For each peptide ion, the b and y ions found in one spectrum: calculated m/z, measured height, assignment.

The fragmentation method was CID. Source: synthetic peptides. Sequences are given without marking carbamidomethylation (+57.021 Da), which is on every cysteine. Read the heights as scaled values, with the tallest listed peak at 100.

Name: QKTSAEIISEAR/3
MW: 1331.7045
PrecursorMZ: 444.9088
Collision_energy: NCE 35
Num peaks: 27
129.084 2 b2(2+)
175.119 3 y1
231.619 4 y4(2+)
246.156 14 y2
257.161 1 b2
258.642 4 b5(2+)
288.161 25 y5(2+)
323.164 5 b6(2+)
344.703 14 y6(2+)
358.208 2 b3
375.199 22 y3
379.706 47 b7(2+)
409.224 5 y7(2+)
436.248 90 b8(2+)
462.231 100 y4
479.764 14 b9(2+)
488.259 2 y9(2+)
516.278 5 b5
538.783 3 y10(2+)
544.285 12 b10(2+)
575.315 46 y5
579.804 3 b11(2+)
602.830 5 y11(2+)
645.320 14 b6
688.399 6 y6
758.404 26 b7
871.488 1 b8

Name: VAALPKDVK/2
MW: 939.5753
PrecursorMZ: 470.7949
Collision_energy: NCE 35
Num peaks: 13
147.113 4 y1
171.113 5 b2
242.150 9 b3
246.181 66 y2
355.234 3 b4
385.742 10 y7(2+)
421.261 9 y8(2+)
586.356 25 y5
695.409 100 b7
699.440 4 y6
770.477 11 y7
794.477 4 b8
841.514 1 y8

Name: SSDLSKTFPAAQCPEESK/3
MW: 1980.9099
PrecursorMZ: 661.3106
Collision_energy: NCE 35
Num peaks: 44
234.145 10 y2
246.619 1 y4(2+)
290.098 10 b3
295.145 3 y5(2+)
360.182 3 b7(2+)
363.187 5 y3
375.160 21 y6(2+)
403.182 9 b4
433.716 5 b8(2+)
439.190 30 y7(2+)
474.708 34 y8(2+)
482.243 8 b9(2+)
490.214 10 b5
492.230 5 y4
510.227 3 y9(2+)
517.761 29 b10(2+)
553.280 32 b11(2+)
558.753 82 y10(2+)
589.283 89 y5
617.309 88 b12(2+)
618.309 23 b6
632.287 33 y11(2+)
682.811 3 y12(2+)
697.324 73 b13(2+)
719.357 10 b7
745.851 9 b14(2+)
746.859 11 y13(2+)
749.313 100 y6
790.375 55 y14(2+)
810.372 14 b15(2+)
846.917 19 y15(2+)
866.425 60 b8
874.893 33 b16(2+)
877.372 65 y7
904.430 87 y16(2+)
918.409 24 b17(2+)
948.409 33 y8
963.478 1 b9
1019.446 6 y9
1034.515 23 b10
1105.552 17 b11
1116.499 5 y10
1233.611 7 b12
1393.642 2 b13

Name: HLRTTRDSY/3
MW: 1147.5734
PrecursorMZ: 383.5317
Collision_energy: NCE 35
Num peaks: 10
182.081 25 y1
251.150 6 b2
269.113 31 y2
270.624 12 y4(2+)
305.177 25 b5(2+)
440.741 100 b7(2+)
449.723 25 y7(2+)
484.257 19 b8(2+)
506.265 94 y8(2+)
508.299 12 b4

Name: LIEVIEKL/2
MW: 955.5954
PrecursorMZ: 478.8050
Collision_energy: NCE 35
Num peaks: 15
227.175 25 b2
260.197 5 y2
356.218 13 b3
365.721 4 y6(2+)
389.239 8 y3
413.258 100 b7(2+)
422.263 14 y7(2+)
455.286 25 b4
502.324 13 y4
568.370 9 b5
601.392 15 y5
697.413 15 b6
730.435 69 y6
825.508 34 b7
843.519 4 y7

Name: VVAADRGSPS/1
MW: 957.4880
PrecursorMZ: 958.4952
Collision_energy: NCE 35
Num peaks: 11
341.218 2 b4
456.245 6 b5
503.257 100 y5
612.346 47 b6
618.284 10 y6
669.368 15 b7
689.321 7 y7
756.400 49 b8
760.358 8 y8
853.453 57 b9
859.427 3 y9

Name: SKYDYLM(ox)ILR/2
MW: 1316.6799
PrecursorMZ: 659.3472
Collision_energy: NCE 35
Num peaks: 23
216.134 26 b2
288.203 6 y2
329.148 2 b5(2+)
331.207 3 y5(2+)
379.198 23 b3
385.690 2 b6(2+)
401.287 12 y3
412.739 1 y6(2+)
459.207 5 b7(2+)
470.252 3 y7(2+)
494.225 30 b4
515.749 16 b8(2+)
548.323 20 y4
551.784 4 y8(2+)
572.291 4 b9(2+)
615.831 26 y9(2+)
770.372 11 b6
824.470 43 y6
917.407 4 b7
939.497 55 y7
1030.491 7 b8
1102.560 100 y8
1143.575 14 b9

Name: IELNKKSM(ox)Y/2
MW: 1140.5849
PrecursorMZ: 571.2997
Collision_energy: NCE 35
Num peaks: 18
182.081 4 y1
243.134 31 b2
329.117 4 y2
356.218 7 b3
393.694 4 y6(2+)
416.149 7 y3
450.236 100 y7(2+)
470.261 4 b4
480.763 36 b8(2+)
514.758 38 y8(2+)
544.244 16 y4
672.339 11 y5
726.451 9 b6
786.381 22 y6
813.483 4 b7
899.466 40 y7
960.518 7 b8
1028.508 2 y8

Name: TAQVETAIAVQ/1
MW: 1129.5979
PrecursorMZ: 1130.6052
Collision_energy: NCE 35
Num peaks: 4
701.346 7 b7
814.430 28 b8
885.468 42 b9
984.536 100 b10

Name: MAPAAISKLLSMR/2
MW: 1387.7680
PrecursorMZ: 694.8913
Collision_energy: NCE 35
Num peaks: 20
371.175 1 b4
393.191 3 y3
442.212 3 b5
506.276 4 y4
509.808 4 y9(2+)
545.326 2 y10(2+)
555.296 3 b6
593.852 100 y11(2+)
619.360 6 y5
629.371 4 y12(2+)
642.328 1 b7
747.455 4 y6
834.487 16 y7
883.507 2 b9
947.571 9 y8
996.591 2 b10
1018.608 5 y9
1089.645 2 y10
1186.698 4 y11
1214.664 1 b12

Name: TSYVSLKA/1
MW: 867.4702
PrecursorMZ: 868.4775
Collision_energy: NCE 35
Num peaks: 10
331.234 22 y3
352.150 27 b3
418.266 71 y4
451.219 20 b4
517.334 46 y5
538.251 32 b5
651.335 100 b6
680.398 37 y6
767.430 2 y7
779.430 34 b7

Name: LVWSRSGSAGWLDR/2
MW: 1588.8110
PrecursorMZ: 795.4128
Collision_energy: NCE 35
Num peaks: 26
290.146 2 y2
399.239 2 b3
403.230 4 y3
431.214 1 y8(2+)
486.271 3 b4
552.781 3 y10(2+)
589.309 5 y4
594.301 1 b11(2+)
596.297 5 y11(2+)
642.372 16 b5
646.331 15 y5
650.844 2 b12(2+)
689.337 14 y12(2+)
717.368 11 y6
729.404 5 b6
738.871 4 y13(2+)
786.426 91 b7
804.400 7 y7
861.421 18 y8
873.458 5 b8
944.495 11 b9
948.453 49 y9
1001.516 11 b10
1187.596 16 b11
1300.680 11 b12
1415.707 100 b13

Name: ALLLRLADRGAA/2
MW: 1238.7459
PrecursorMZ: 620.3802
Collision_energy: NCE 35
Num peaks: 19
185.128 2 b2
298.213 5 b3
374.215 45 y4
411.297 2 b4
415.236 1 y8(2+)
471.778 3 y9(2+)
489.242 6 y5
511.827 25 b9(2+)
528.320 3 y10(2+)
540.338 14 b10(2+)
560.279 11 y6
567.398 17 b5
575.856 29 b11(2+)
584.862 100 y11(2+)
673.363 19 y7
680.482 2 b6
751.519 7 b7
866.546 72 b8
1079.668 8 b10

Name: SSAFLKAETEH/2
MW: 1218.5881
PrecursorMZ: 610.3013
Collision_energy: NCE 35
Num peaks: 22
246.108 7 b3
285.119 5 y2
357.674 5 y6(2+)
386.167 20 y3
393.177 16 b4
414.217 6 y7(2+)
487.751 40 y8(2+)
506.261 20 b5
515.210 19 y4
523.269 75 y9(2+)
532.767 4 b10(2+)
566.785 22 y10(2+)
586.247 67 y5
634.356 5 b6
705.393 16 b7
714.342 100 y6
827.426 72 y7
834.436 26 b8
935.483 9 b9
974.494 25 y8
1045.531 6 y9
1064.526 59 b10